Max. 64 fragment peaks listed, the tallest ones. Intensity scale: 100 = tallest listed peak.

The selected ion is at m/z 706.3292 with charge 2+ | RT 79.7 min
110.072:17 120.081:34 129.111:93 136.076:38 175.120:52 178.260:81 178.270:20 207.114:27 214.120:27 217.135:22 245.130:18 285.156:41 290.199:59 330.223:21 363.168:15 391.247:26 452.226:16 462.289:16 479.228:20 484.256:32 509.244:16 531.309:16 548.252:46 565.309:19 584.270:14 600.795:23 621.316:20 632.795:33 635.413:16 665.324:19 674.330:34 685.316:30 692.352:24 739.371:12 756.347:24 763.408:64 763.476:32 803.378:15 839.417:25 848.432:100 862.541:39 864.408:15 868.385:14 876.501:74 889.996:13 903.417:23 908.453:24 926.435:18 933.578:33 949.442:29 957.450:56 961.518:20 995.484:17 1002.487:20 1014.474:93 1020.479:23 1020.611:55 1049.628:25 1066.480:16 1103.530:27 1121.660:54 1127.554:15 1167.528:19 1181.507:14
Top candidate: FPTYFAHPEM[Oxidation]R, probability 0.99
Modified residues: oxidation on M10 | Mass error: +3.4 ppm | Share of listed intensity explained: 31% | Species: Rhizobium etli | Order not fixed by the main ion series: P8-M10
Marked peaks: 175.120: y1, 548.252: y4, 685.316: y5, 756.347: y6, 903.417: y7, 1066.480: y8, 1167.528: y9, 584.270: y9²⁺, 632.795: y10²⁺, 245.130: b2, 509.244: b4, 864.408: b7, 484.256: y4-CH4SO, 621.316: y5-CH4SO, 692.352: y6-CH4SO, 839.417: y7-CH4SO, 1002.487: y8-CH4SO, 1103.530: y9-CH4SO, 600.795: y10-CH4SO²⁺, 217.135: a2, 674.330: precursor-CH4SO²⁺, 110.072: imm H, 120.081: imm F, 136.076: imm Y

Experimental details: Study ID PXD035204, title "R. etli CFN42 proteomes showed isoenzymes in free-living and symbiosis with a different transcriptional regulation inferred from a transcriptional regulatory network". The sample under study is from Rhizobium etli CFN 42. Sample details: strain: CFN42; material: bacteroids from root nodules; setting: symbiosis with Phaseolus vulgaris; time: 18 days post-inoculation. Digestion protease: trypsin. For these measurements the instrument was LTQ and fragmentation was done by HCD.